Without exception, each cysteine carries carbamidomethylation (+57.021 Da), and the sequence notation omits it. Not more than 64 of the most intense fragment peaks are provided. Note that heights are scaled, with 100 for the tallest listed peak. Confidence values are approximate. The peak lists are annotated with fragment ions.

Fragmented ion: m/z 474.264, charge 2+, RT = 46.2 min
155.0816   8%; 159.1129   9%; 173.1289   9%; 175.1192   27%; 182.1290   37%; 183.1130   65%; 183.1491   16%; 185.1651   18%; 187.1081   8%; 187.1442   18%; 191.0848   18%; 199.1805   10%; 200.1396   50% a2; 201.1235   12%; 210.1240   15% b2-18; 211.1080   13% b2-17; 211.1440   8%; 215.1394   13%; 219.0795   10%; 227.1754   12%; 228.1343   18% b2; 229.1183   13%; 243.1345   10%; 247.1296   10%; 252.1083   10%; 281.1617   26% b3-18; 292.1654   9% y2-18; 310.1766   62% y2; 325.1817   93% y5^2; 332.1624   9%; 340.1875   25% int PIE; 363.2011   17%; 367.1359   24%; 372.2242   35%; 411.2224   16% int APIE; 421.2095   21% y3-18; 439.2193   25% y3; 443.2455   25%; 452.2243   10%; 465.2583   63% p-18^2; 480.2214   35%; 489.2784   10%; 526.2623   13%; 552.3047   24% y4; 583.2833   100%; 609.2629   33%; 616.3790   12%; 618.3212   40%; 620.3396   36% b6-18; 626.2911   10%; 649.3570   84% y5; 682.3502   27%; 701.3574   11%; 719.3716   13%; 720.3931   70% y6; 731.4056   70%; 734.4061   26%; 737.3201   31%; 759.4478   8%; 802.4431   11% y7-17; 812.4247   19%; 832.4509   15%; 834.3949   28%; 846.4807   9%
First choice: QVAPIEYK (prob. 99%)
Modifications: none; Formula: C44H70N10O13; Calculated monoisotopic mass: 946.5124 Da; Explained intensity: 41%; Protein's organism: Aquifex aeolicus; Order not shown by the fragments: Q1-V2, Y7-K8

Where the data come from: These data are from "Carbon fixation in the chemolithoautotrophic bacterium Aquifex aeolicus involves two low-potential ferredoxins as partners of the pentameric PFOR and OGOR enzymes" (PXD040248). The sample analysed here came from Aquifex aeolicus. Conditions of this sample: strain: VF5; material: cells; medium: SME mineral medium with thiosulfate under H2/CO2; time: late exponential phase; extract: total protein extract (5% SDS), S-Trap digestion. The proteins were cleaved with trypsin. Acquisition details: instrument Q Exactive, fragmentation HCD.